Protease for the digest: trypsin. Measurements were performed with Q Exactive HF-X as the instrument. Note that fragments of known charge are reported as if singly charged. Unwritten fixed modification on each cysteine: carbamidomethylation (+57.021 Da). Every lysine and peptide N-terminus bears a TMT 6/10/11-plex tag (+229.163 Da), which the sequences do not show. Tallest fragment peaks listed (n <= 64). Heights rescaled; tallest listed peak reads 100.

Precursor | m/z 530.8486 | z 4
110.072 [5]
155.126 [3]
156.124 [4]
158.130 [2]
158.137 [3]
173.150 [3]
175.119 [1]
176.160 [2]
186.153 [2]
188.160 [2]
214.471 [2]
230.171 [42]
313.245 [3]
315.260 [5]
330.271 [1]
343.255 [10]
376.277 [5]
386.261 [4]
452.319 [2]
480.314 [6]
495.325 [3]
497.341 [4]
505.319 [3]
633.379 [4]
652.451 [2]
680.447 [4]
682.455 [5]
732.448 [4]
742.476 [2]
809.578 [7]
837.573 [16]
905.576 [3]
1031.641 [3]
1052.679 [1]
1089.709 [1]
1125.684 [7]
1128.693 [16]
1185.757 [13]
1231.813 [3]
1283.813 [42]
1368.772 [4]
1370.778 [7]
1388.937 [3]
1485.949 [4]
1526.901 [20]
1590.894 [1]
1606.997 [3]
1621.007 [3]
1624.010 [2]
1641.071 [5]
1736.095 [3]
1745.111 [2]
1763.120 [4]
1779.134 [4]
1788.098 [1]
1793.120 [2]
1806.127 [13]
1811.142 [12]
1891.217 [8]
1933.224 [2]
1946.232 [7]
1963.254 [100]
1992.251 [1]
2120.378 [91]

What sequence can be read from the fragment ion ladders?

Converting the precursor at m/z 530.8486 (4+) to neutral mass gives 2119.365 Da.

y series, read from the C-terminus, starting from water plus a proton (19.018):
y1 376.277: +357.259 = K(+229.16)
y2 505.319: +129.042 = E
y3 633.379: +128.060 = Q
y4 732.448: +99.069 = V
y5 1089.709: +357.261 = K(+229.16)
y7 1283.813: +194.104 = a mass that would fit P + P
y8 1641.071: +357.258 = K(+229.16)
From the last y ion to the whole peptide (MH+): 479.30 = a gap, perhaps H + L/I, after taking off the terminal +229.16

In the b series, reading runs from the N-terminus and begins at a proton (1.007):
b1 343.255: +342.248 = L/I with the terminal +229.16
b2 480.314: +137.059 = H
b3 837.573: +357.259 = K(+229.16)
b? 1388.937: +551.364 = unidentified residues
b? 1745.111: +356.174 = unidentified residues
Taking water and the last b ion from MH+ leaves 357.25 = K(+229.16)

That gives LHK[gap 194.104]KVQEK; these steps do not settle the rest. Any L could be I.

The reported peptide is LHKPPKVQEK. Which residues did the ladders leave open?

PP weighs 194.106, for the gap of 194.104.
Its calculated mass is 2119.365 Da, and the precursor gives 2119.365.

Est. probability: 99%
Peak labels: 376.277 -> y(1)+ +K; 505.319 -> y(2)+ +E; 633.379 -> y(3)+ +Q; 732.448 -> y(4)+ +V; 1089.709 -> y(5)+ +K; 1283.813 -> y(7)+ +PP; 1641.071 -> y(8)+ +K; 343.255 -> b(1)+ +L; 480.314 -> b(2)+ +H; 837.573 -> b(3)+ +K; 1388.937 -> b(6)+ +PPK; 1745.111 -> b(9)+ +VQE; 315.260 -> a(1)+; 452.319 -> a(2)+; 809.578 -> a(3)+; 2120.378 -> precursor+; 110.072 -> immonium H; 230.171 -> tag ion